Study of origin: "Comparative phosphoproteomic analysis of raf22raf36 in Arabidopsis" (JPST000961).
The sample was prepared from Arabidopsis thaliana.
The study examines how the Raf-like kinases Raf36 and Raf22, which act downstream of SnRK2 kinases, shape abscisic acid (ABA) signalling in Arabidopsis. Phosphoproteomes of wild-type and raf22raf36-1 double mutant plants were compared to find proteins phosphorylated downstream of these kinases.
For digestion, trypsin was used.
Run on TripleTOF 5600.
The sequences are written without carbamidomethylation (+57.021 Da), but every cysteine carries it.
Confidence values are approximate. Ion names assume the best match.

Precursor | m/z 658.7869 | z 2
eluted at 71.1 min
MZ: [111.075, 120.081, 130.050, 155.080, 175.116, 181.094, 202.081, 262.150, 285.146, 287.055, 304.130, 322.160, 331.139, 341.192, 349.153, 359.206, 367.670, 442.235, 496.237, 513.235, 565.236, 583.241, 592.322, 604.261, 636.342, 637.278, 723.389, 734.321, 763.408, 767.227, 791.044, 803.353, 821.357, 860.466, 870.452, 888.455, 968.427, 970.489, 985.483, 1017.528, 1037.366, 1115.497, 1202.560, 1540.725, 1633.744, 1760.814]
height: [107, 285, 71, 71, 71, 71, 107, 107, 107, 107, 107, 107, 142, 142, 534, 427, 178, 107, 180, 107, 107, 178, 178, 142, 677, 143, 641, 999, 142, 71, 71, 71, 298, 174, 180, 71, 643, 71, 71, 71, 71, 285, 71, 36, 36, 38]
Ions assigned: 175.12 y_1 +R, 262.15 y_2 +S, 359.21 y_3 +P, 637.28 y_5 +PT[Phospho], 734.32 y_6 +P, 367.67 y_6++, 821.36 y_7 +S, 968.43 y_8 +F, 1115.50 y_9 +F, 202.08 b_2 +NS, 349.15 b_3 +F, 583.24 b_5 +FS, 341.19 y_3-H2O, 442.24 y_4-H3PO4, 636.34 y_6-H3PO4, 723.39 y_7-H3PO4, 803.35 y_7-H2O, 870.45 y_8-H3PO4, 1017.53 y_9-H3PO4, 331.14 b_3-H2O, 565.24 b_5-H2O, 120.08 immonium F
Call: NSFFSPPT[Phospho]PSR
Conf.: 0.98
Molecular formula: C56H82N15O20P | Mass error: -0.4 ppm | Bond coverage: 8 of 10 | Neutral mass: 1315.559 Da